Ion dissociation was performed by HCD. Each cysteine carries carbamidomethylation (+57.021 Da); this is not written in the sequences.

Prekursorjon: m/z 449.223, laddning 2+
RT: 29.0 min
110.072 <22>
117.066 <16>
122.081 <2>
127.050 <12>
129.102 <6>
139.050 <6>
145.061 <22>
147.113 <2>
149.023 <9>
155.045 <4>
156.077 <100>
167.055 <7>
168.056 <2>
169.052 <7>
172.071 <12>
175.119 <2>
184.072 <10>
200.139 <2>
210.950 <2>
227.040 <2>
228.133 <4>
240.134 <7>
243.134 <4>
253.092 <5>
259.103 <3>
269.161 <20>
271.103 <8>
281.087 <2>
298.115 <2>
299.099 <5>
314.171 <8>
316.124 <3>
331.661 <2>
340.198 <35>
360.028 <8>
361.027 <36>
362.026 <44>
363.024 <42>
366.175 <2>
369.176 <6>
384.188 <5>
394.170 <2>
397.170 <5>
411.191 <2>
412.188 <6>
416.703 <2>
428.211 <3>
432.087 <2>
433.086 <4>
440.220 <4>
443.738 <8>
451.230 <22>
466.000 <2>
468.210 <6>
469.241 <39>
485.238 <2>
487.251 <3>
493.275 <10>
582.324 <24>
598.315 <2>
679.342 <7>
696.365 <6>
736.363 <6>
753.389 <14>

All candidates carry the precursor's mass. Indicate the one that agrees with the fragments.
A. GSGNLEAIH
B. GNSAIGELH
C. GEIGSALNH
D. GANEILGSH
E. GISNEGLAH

Answer: A
b and y ions with a match: 9 for A, 4 for B, 1 for C, 3 for D and 2 for E.

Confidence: 99%
Annotated peaks:
ion	m/z
Imm-H	110.07
a(2)	117.07
b(2)-H2O	127.05
b(2)	145.06
y(1)	156.08
int(GN)	172.07
b(3)-H2O	184.07
int(NL-CO)	200.14
int(NL)	228.13
int(LE)	243.13
int(SGN)	259.10
y(2)	269.16
b(4)-H2O	298.12
b(4)-NH3	299.10
int(LEA)	314.17
b(4)	316.12
y(3)	340.20
int(NLEA)	428.21
p-H2O 2+	440.22
y(4)-H2O	451.23
y(4)	469.24
y(5)	582.32
y(6)-NH3	679.34
y(6)	696.37
y(7)-NH3	736.36
y(7)	753.39